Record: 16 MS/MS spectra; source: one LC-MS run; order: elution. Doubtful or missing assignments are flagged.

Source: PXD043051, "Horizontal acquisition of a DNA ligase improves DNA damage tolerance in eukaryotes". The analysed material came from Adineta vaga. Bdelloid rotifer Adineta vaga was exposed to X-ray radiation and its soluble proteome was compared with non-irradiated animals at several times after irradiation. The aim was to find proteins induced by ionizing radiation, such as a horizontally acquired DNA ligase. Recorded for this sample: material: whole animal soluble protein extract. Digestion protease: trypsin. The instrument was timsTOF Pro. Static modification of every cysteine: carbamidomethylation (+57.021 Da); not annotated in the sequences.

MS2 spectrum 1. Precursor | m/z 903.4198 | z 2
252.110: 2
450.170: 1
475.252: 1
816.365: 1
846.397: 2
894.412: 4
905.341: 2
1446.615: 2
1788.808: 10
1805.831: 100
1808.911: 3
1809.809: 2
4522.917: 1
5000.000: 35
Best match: NHSEYDKNETIDNVK
Probability: 90%
Precursor mass error: +1.3 ppm | Share of listed intensity explained: 68% | Backbone bonds with an ion: 4 of 14
What each peak is: p+ (1805.831); p-H2O++ (894.412); y14++ (846.397); b12+ (1446.615); b2+ (252.110); y4+ (475.252); b4-H2O+ (450.170)

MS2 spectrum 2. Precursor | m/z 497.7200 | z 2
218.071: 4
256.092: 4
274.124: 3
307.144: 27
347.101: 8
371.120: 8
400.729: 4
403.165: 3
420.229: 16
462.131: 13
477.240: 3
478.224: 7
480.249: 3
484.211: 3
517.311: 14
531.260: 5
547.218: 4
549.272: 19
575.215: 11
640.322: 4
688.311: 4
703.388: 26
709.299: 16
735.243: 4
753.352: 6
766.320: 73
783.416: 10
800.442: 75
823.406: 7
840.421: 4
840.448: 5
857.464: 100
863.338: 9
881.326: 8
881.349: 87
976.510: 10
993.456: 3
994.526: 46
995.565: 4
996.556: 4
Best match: LDGCEICK
Probability: 99%
Precursor mass error: -0.5 ppm | Share of listed intensity explained: 44% | Backbone bonds with an ion: 6 of 7
What each peak is: y7+ (881.349); y6+ (766.320); y2+ (307.144); y4+ (549.272); y3+ (420.229); y5+ (709.299); int(DGCE) (462.131); b5+ (575.215); y7-H2O+ (863.338); int(GCE) (347.101); y4-H2O+ (531.260); a5+ (547.218); int(CEI) (403.165)

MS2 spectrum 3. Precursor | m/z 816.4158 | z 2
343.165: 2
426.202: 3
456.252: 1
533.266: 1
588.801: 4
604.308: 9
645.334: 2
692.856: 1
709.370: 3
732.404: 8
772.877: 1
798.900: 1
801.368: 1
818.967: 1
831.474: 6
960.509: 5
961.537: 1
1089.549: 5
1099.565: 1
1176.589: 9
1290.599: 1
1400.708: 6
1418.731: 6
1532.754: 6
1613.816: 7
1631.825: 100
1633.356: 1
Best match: VDQLSDEAKIETQR
Probability: 90%
Precursor mass error: +0.5 ppm | Share of listed intensity explained: 72% | Backbone bonds with an ion: 6 of 13
What each peak is: p+ (1631.825); y10+ (1176.589); y13+ (1532.754); y12-NH3+ (1400.708); y9+ (1089.549); y10++ (588.801); y12++ (709.370); b3+ (343.165); y11++ (645.334); b4+ (456.252); b10+ (1099.565); y4+ (533.266)

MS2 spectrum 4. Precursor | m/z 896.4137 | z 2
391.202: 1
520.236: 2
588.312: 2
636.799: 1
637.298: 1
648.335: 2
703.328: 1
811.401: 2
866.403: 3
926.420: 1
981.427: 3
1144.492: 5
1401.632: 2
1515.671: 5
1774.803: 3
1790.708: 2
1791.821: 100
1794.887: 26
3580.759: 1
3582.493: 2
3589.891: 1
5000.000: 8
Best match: YLNEKYDYDVNEAR
Probability: 99%
Precursor mass error: +1.0 ppm | Share of listed intensity explained: 75% | Backbone bonds with an ion: 8 of 13
What each peak is: p+ (1791.821); y9+ (1144.492); y12+ (1515.671); y7+ (866.403); y8+ (981.427); y5+ (588.312); b5+ (648.335); b4+ (520.236); y11+ (1401.632); b6+ (811.401); b7+ (926.420); y6+ (703.328); y10++ M+1 (637.298); y10++ (636.799); b3+ (391.202)

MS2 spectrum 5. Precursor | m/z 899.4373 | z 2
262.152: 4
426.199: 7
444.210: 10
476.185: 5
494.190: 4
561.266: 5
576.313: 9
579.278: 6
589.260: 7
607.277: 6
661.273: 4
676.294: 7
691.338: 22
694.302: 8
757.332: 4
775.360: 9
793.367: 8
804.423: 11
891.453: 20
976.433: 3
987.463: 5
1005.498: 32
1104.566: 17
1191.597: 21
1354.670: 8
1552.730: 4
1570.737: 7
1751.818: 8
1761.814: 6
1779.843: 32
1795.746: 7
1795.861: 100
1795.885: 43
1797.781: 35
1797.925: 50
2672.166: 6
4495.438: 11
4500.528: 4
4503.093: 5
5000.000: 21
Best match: LNDTYSVNSIDTNVSR
Probability: 99%
Precursor mass error: +3.3 ppm | Share of listed intensity explained: 40% | Backbone bonds with an ion: 10 of 15
What each peak is: y9+ (1005.498); y6+ (691.338); y11+ (1191.597); y8+ (891.453); y10+ (1104.566); y7+ (804.423); b4+ (444.210); y5+ (576.313); b7-H2O+ (775.360); b6+ (694.302); b7+ (793.367); y12+ (1354.670); b5-H2O+ (589.260); y14+ (1570.737); b4-H2O+ (426.199); b6-H2O+ (676.294); a5+ (579.278); b5+ (607.277); y14-H2O+ (1552.730); int(NDTY) (494.190); y2+ (262.152); b9-H2O+ (976.433)

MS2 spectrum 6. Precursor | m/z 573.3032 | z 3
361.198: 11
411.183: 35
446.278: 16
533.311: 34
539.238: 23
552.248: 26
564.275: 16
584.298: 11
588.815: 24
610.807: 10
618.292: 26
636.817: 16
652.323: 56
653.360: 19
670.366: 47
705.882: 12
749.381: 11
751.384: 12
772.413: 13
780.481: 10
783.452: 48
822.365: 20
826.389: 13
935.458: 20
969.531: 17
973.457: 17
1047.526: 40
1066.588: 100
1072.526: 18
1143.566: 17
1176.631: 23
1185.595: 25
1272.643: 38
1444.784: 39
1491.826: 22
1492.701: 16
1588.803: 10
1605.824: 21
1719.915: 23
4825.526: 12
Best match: ICHLQPWIHSWLK
Probability: 99%
Precursor mass error: -2.6 ppm | Share of listed intensity explained: 60% | Backbone bonds with an ion: 8 of 12
What each peak is: y8+ (1066.588); b5+ (652.323); y6+ (783.452); y5+ (670.366); y11+ (1444.784); b10+ (1272.643); b3+ (411.183); y4+ (533.311); b9+ (1185.595); y9-H2O++ (588.815); y9-H2O+ (1176.631); int(CHLQ) (539.238); b7+ (935.458); y7+ (969.531); y3+ (446.278); b10++ (636.817); b9-H2O++ (584.298); b6+ (749.381)

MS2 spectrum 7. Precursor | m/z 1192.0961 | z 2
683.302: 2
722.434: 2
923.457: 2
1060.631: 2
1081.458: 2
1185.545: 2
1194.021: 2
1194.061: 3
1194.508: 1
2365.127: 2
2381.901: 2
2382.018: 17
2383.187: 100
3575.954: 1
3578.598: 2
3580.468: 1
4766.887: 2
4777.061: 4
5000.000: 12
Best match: HEWVMPDEALDPIGAPPRPQK
Probability: 60%
Not ruled out: something unlisted 40%
What each peak is: p+ (2383.187); y10+ (1060.631); y6+ (722.434); b5+ (683.302)

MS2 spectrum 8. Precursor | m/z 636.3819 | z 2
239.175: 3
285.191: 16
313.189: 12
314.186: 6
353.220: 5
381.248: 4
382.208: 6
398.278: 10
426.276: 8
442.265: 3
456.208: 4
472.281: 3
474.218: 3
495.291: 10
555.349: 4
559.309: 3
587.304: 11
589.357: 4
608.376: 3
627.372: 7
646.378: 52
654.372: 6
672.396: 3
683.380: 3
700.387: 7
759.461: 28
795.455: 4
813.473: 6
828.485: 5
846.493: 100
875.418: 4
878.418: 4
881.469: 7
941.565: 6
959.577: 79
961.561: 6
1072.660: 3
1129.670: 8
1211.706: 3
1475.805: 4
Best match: AAGILSLGSEILK
Probability: 99%
Precursor mass error: -0.3 ppm | Share of listed intensity explained: 76% | Backbone bonds with an ion: 6 of 12
What each peak is: y8+ (846.493); y9+ (959.577); y6+ (646.378); y7+ (759.461); a4+ (285.191); b4+ (313.189); a5+ (398.278); b6-H2O+ (495.291); b5+ (426.276); b10-H2O+ (881.469); p-H2O++ (627.372); y9-H2O+ (941.565); y8-H2O+ (828.485); y5+ (589.357); b7-H2O+ (608.376); y10+ (1072.660)

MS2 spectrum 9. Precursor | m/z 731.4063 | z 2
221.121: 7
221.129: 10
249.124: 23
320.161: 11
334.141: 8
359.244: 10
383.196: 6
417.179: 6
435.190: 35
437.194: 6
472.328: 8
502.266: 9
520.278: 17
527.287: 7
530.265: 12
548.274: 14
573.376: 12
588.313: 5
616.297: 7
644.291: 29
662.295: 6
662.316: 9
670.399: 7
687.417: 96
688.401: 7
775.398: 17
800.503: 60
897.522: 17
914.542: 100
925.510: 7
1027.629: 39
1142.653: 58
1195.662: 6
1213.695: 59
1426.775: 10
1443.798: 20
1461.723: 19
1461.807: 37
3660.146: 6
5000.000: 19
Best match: TFADLNINTLALR
Probability: 99%
Precursor mass error: -0.5 ppm | Share of listed intensity explained: 78% | Backbone bonds with an ion: 9 of 12
What each peak is: y8+ (914.542); y6+ (687.417); y7+ (800.503); y11+ (1213.695); y10+ (1142.653); y9+ (1027.629); p+ (1461.807); b4+ (435.190); b2+ (249.124); b7+ (775.398); a5+ (520.278); y8-NH3+ (897.522); b5+ (548.274); y5+ (573.376); b5-H2O+ (530.265); b3+ (320.161); y3+ (359.244); a2+ (221.129); b6+ (662.316); int(FAD) (334.141); y4+ (472.328); b4-H2O+ (417.179)

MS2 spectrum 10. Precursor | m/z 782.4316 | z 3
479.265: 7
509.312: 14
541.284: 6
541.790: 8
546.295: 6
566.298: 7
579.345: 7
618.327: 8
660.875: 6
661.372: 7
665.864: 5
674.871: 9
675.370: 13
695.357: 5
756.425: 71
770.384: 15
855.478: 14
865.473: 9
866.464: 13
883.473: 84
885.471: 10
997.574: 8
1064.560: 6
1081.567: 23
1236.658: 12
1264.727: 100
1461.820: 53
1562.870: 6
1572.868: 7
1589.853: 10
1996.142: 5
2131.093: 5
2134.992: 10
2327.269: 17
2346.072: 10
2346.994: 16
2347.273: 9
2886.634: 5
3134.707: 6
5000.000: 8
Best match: IDHLSFGLPTPGLIQPLNGDLK
Probability: 90%
Precursor mass error: -2.6 ppm | Share of listed intensity explained: 77% | Backbone bonds with an ion: 10 of 21
What each peak is: y12+ (1264.727); b8+ (883.473); y7+ (756.425); b14+ (1461.820); b10+ (1081.567); b7+ (770.384); a8+ (855.478); int(PGLIQ) (509.312); y8-H2O+ (866.464); b13++ M+1 (675.370); b15+ (1589.853); b8-H2O+ (865.473); b13++ (674.871); y9+ (997.574); b10++ M+1 (541.790); b12++ (618.327); b5+ (566.298); b15-NH3+ (1572.868); b4+ (479.265); b10++ (541.284); y5+ (546.295); b13-H2O++ (665.864); b6-H2O+ (695.357)

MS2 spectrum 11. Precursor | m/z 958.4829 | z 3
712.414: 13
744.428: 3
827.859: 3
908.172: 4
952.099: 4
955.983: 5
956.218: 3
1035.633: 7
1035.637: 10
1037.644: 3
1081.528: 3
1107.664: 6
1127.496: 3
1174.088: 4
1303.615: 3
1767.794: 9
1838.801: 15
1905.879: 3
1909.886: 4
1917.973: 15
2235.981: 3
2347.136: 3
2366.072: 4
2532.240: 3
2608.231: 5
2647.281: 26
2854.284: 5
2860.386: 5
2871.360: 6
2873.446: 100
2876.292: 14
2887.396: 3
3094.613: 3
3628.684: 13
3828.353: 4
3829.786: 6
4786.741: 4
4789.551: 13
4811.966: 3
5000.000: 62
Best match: LIDGENDDIDGSHSWIAPILPNVINR
Probability: 60%
Not ruled out: something unlisted 40%
What each peak is: p+ (2873.446); y24+ (2647.281); b17+ (1838.801); y6+ (712.414); b16+ (1767.794); y9+ (1035.633); b20++ (1081.528); y23+ (2532.240); b15++ (827.859)

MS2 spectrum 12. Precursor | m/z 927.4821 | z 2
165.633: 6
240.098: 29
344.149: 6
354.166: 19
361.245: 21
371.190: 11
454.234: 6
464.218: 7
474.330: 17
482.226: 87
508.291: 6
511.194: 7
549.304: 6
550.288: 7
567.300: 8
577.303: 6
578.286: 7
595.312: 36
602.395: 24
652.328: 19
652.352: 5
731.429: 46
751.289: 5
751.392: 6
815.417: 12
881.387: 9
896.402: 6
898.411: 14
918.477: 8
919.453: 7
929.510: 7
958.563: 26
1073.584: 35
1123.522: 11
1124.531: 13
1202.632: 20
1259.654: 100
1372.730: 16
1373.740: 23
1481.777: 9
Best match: [Gln->pyro-Glu]-QIEQLGEDNIEQLITK
Probability: 99%
Precursor mass error: +4.2 ppm | Share of listed intensity explained: 79% | Backbone bonds with an ion: 11 of 15
What each peak is: y11+ (1259.654); b4+ (482.226); y6+ (731.429); b5+ (595.312); y9+ (1073.584); y8+ (958.563); y5+ (602.395); y12+ M+1 (1373.740); y3+ (361.245); y10+ (1202.632); b6+ (652.328); b3+ (354.166); y4+ (474.330); y12+ (1372.730); b10+ M+1 (1124.531); y14++ (815.417); b10+ (1123.522); p-H2O++ (918.477); b5-NH3+ (578.286); b4-H2O+ (464.218); b5-H2O+ (577.303); b8+ (896.402); a4+ (454.234)

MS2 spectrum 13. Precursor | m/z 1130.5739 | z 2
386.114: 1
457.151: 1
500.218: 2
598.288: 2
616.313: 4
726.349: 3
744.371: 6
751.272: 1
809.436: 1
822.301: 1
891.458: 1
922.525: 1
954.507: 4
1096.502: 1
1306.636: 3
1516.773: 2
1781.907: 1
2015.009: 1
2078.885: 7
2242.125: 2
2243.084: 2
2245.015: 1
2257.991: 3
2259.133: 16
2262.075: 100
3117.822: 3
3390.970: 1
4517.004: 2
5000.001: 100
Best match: LMSANVQPIPIGLECFIDDK
Probability: 60%
Not ruled out: something unlisted 40%
What each peak is: b7+ (744.371); b6+ (616.313); b9+ (954.507); y11+ (1306.636); y13+ (1516.773); b5-NH3+ (500.218); y9+ (1096.502)

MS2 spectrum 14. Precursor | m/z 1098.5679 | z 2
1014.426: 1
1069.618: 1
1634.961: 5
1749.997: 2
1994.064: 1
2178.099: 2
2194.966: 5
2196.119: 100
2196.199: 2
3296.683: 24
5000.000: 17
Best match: SDEDDPELILHIAFNQIVK
Probability: 90%
Precursor mass error: +4.7 ppm | Share of listed intensity explained: 69% | Backbone bonds with an ion: 5 of 18
What each peak is: p+ (2196.119); y14+ (1634.961); y15+ (1749.997); y9+ (1069.618); y17+ (1994.064); b9+ (1014.426)

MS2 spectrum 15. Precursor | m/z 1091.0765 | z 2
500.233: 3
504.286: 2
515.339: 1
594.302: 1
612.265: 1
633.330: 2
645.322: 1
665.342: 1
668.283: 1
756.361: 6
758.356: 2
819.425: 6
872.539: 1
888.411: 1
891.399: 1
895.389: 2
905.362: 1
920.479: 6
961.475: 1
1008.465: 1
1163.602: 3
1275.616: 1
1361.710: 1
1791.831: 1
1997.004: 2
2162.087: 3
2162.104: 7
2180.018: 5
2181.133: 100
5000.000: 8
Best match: IATGHNADDIAETILMNILR
Probability: 90%
Precursor mass error: +5.7 ppm | Share of listed intensity explained: 64% | Backbone bonds with an ion: 7 of 19
What each peak is: p+ (2181.133); y18+ (1997.004); b9+ (895.389); b10+ (1008.465); y4+ (515.339); y7+ (872.539); b6+ (594.302); b7+ (665.342)

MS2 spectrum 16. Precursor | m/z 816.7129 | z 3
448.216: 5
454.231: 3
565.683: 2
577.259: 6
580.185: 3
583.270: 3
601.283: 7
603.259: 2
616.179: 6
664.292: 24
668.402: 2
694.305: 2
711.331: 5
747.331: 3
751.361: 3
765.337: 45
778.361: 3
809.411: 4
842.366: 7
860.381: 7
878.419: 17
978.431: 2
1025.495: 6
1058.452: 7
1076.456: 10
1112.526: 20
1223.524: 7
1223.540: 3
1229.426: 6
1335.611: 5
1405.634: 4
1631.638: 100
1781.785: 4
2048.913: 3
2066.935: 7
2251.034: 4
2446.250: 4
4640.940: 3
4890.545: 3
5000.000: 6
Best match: ETIQECVSEFISFITSEASDR
Probability: 99%
Precursor mass error: +0.3 ppm | Share of listed intensity explained: 50% | Backbone bonds with an ion: 12 of 20
What each peak is: y7+ (765.337); y6+ (664.292); y10+ (1112.526); y8+ (878.419); b9+ (1076.456); b7+ (860.381); b10+ (1223.524); b9-H2O+ (1058.452); b7-H2O+ (842.366); b5+ (601.283); y5+ (577.259); y9+ (1025.495); y4+ (448.216); b12-H2O+ (1405.634); y7-H2O+ (747.331); y13++ (751.361); b4-H2O+ (454.231); b5-H2O+ (583.270)